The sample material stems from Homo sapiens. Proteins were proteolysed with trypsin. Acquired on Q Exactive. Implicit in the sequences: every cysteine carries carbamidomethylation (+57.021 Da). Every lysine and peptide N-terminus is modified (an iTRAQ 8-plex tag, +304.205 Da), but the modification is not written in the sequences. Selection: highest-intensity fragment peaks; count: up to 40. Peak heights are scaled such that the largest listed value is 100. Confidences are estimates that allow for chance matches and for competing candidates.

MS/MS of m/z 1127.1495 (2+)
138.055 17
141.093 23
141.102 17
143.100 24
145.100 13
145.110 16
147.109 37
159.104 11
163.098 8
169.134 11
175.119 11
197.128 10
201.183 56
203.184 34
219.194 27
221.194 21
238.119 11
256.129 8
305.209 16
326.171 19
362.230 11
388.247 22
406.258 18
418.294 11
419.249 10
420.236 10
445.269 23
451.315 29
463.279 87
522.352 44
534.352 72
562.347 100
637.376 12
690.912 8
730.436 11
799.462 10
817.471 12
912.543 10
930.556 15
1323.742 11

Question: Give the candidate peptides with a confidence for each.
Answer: TGVPASLPVEFTIDAK
Certainty: confident, 99%
Lower-ranked matches: none

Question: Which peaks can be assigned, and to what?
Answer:
b3 562.347
b2 463.279
a3 534.352
y2 522.352
y1 451.315
b2-H2O 445.269
int(PVE) 326.171
b1 406.258
tag ion 305.209
b7 930.556
y3 637.376
b6 817.471
int(PAS-H2O) 238.119
y9 1323.742
int(VP-CO) 169.134
b5 730.436
int(VP) 197.128
b6-H2O 799.462
b7-H2O 912.543
int(PAS) 256.129

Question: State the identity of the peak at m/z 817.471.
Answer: For m/z 817.471, the assignment is b6: the first 6 residues (TGVPAS), charge 1+.

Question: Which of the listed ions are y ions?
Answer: y1, y2, y3 and y9.